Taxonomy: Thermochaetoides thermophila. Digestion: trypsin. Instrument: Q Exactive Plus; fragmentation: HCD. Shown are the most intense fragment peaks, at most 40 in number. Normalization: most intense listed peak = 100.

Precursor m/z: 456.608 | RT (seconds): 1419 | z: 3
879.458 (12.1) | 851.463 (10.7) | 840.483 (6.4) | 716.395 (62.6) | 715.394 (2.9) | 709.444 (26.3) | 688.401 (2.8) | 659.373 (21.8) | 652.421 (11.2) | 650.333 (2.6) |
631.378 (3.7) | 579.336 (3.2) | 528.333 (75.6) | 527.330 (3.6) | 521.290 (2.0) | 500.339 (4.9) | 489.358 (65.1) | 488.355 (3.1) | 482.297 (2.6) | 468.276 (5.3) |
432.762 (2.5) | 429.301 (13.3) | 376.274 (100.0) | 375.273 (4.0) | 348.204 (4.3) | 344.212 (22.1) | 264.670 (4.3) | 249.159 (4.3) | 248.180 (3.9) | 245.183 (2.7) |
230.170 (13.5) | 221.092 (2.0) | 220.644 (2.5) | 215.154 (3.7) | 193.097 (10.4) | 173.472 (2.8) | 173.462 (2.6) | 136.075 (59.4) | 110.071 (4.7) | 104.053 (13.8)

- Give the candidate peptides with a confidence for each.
  (tmt)-NIAMGYIK(tmt)
Confidence in the match: 99%

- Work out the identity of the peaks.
  376.27 y1+, 528.33 b3+, 489.36 y2+, 716.40 b5+, 136.08 Imm-Y, 709.44 y4+, 344.21 b1+, 659.37 b4+, 104.05 Imm-M, 230.17 whole tag, 429.30 a2+, 879.46 b6+, 652.42 y3+, 851.46 a6+, 193.10 internal GY-CO, 840.48 y5+, 500.34 a3+, 631.38 a4+, 688.40 a5+, 245.18 y2++, 221.09 internal GY

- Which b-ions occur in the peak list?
  b1, b3, b4, b5 and b6.

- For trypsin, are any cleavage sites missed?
  None.

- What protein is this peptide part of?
  Aminomethyltransferase (CTHT_0009890, G0S0G0, Chaetomium thermophilum), residues 435 to 442.

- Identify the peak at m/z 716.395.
  m/z 716.395, ion b5+, the first 5 residues (NIAMG), charge 1+.